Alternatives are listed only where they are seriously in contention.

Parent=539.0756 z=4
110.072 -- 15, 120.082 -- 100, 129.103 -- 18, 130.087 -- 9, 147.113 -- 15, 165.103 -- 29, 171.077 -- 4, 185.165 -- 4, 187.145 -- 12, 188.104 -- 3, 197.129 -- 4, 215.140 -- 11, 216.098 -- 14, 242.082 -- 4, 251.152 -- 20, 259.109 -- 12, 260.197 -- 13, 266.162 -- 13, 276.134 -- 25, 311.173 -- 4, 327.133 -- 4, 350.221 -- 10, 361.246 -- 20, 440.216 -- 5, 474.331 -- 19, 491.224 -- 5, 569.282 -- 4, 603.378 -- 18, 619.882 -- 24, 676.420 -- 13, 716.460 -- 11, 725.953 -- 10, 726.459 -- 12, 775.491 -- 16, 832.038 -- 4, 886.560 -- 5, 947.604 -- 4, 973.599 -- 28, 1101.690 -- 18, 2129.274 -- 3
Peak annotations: y1 at 147.113 | y2 at 260.197 | y3 at 361.246 | y4 at 474.331 | y5 at 603.378 | y6 at 716.460 | y8 at 886.560 | y9 at 973.599 | y10 at 1101.690 | y11^2 at 619.882 | y12^2 at 676.420 | y13^2 at 725.953 | y14^2 at 775.491 | y15^2 at 832.038 | b2 at 276.134 | b4 at 491.224 | y1-H2O at 129.103 | y1-NH3 at 130.087 | y6-NH3^2 at 350.221 | b2-NH3 at 259.109 | int(TL-CO) at 187.145 | int(NT-CO) at 188.104 | int(TL-H2O) at 197.129 | int(TL) at 215.140 | int(NT) at 216.098 | int(LH) at 251.152 | int(HK) at 266.162 | imm H at 110.072 | imm F at 120.082 | y13^2 13C at 726.459
Rank 1: FQNTLVVLHKSGLLEITLK
Match confidence: 99%
Modifications: none
Calculated mass: 2152.2620 Da
Error: +5.2 ppm
Backbone bonds with an ion: 15 of 18
Protein: CLOCK-interacting pacemaker (CIPC, Q9C0C6)
Protein positions: 317-335
Protein's organism: Homo sapiens
Neutral mass: 2152.273 Da

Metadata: Biological source: Homo sapiens. Digestion was done with trypsin. Spectra were acquired by HCD fragmentation.